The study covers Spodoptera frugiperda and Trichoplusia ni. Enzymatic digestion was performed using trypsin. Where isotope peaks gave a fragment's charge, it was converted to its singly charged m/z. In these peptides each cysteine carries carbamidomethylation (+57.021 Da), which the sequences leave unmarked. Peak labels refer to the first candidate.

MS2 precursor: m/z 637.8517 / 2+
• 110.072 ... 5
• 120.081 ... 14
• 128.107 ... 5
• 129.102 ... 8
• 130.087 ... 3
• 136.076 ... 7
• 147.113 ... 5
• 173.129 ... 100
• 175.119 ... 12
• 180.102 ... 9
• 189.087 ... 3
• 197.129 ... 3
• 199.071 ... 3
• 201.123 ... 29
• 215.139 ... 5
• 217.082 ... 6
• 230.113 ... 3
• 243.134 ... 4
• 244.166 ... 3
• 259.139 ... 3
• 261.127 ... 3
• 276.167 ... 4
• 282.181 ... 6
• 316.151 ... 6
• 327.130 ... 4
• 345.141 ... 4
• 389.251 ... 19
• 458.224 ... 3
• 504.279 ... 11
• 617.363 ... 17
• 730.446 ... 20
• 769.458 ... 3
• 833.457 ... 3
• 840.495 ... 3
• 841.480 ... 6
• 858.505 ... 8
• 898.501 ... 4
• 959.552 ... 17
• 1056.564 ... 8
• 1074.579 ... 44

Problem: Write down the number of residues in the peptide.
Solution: A total of 11 residues.

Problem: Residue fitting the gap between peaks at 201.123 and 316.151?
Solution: Delta = 115.028; match: aspartate (D) (residue mass 115.027).

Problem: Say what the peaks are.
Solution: 173.129 = a(2); 175.119 = y(1); 189.087 = DT-CO internal; 197.129 = LT-H2O internal; 199.071 = DT-H2O internal; 201.123 = b(2); 215.139 = LT internal; 217.082 = DT internal; 230.113 = TQ internal; 259.139 = y(2)-NH3; 276.167 = y(2); 316.151 = b(3); 327.130 = DTQ-H2O internal; 345.141 = DTQ internal; 389.251 = y(3); 458.224 = DTQL internal; 504.279 = y(4); 617.363 = y(5); 730.446 = y(6); 840.495 = y(7)-H2O; 841.480 = y(7)-NH3; 858.505 = y(7); 959.552 = y(8); 1056.564 = y(9)-H2O; 1074.579 = y(9)

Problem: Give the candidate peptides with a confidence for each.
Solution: TVDTQLLDLTR [99%]

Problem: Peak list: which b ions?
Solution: b2 and b3.

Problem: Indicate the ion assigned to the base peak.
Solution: m/z 173.129 is a(2): the first 2 residues (TV), charge 1+, minus CO.